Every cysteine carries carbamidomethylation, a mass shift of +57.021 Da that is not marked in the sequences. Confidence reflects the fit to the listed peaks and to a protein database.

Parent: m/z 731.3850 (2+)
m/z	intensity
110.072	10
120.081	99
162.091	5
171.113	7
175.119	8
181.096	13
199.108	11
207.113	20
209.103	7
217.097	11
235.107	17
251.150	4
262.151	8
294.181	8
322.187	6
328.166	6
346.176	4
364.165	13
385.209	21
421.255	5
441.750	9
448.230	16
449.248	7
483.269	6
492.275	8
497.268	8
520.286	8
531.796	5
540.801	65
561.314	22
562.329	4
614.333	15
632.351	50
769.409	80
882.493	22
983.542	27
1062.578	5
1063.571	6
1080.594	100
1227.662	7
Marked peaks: 110.072 = H immonium, 120.081 = F immonium, 171.113 = internal PT-28, 175.119 = y1, 181.096 = internal PT-18, 199.108 = internal PT, 207.113 = a2, 209.103 = internal HA, 217.097 = b2-18, 235.107 = b2, 251.150 = internal IH, 262.151 = y2, 322.187 = internal IHA, 328.166 = internal FPT-18, 346.176 = internal FPT, 364.165 = b3-18, 385.209 = y6^2+, 441.750 = y7^2+, 448.230 = y3, 449.248 = internal PTIH, 483.269 = y8-18^2+, 492.275 = y8^2+, 520.286 = internal PTIHA, 531.796 = y9-18^2+, 540.801 = y9^2+, 561.314 = y4, 614.333 = y10^2+, 632.351 = y5, 769.409 = y6, 882.493 = y7, 983.542 = y8, 1062.578 = y9-18, 1063.571 = y9-17, 1080.594 = y9, 1227.662 = y10
Peptide call: FSFPTIHAIWSR (0.99)
PTMs: none | Chemical formula: C71H100N18O16 | Calculated mass: 1460.7565 Da | Precursor mass error: -0.7 ppm | Explained intensity: 96% | Precursor neutral mass: 1460.755 Da | Order taken from the database: F1-S2

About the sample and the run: The sample was sourced from Homo sapiens. Protein digestion was performed with trypsin. Ions fragmented via HCD.